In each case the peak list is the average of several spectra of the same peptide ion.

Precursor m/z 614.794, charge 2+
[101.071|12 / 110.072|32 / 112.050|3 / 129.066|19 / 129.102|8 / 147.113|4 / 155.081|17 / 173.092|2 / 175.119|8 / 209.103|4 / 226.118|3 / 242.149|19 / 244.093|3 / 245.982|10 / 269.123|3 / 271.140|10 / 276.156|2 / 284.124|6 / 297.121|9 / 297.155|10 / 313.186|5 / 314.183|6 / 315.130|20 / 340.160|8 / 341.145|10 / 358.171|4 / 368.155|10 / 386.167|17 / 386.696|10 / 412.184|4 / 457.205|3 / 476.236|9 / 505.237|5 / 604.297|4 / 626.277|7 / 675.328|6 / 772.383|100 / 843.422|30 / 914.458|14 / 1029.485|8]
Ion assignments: 101.071 a2 | 129.066 b2 | 129.102 y1-H2O | 147.113 y1 | 271.140 internal AQA | 276.156 y2 | 297.121 b4-H2O | 297.155 internal PAQ | 315.130 b4 | 358.171 a5 | 368.155 b5-H2O | 386.167 b5 | 386.696 y7^2 | 457.205 b6 | 476.236 y4 | 604.297 y5 | 626.277 internal PAQAEE | 675.328 y6 | 772.383 y7 | 843.422 y8 | 914.458 y9 | 1029.485 y10
Match: GAADAAPAQAEEK 0.99
Modified residues: none; Elemental formula: C50H81N15O21; Theoretical neutral mass: 1227.5731 Da; Explained intensity: 68%; Protein match: Dihydrolipoyllysine-residue acetyltransferase component of pyruvate dehydrogenase complex (aceF, P06959); Location: 79-91; Protein's organism: Escherichia coli; Order not shown by the fragments: G1-A2, A10-E11

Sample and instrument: Sample origin: Escherichia coli. MS/MS fragmentation: HCD.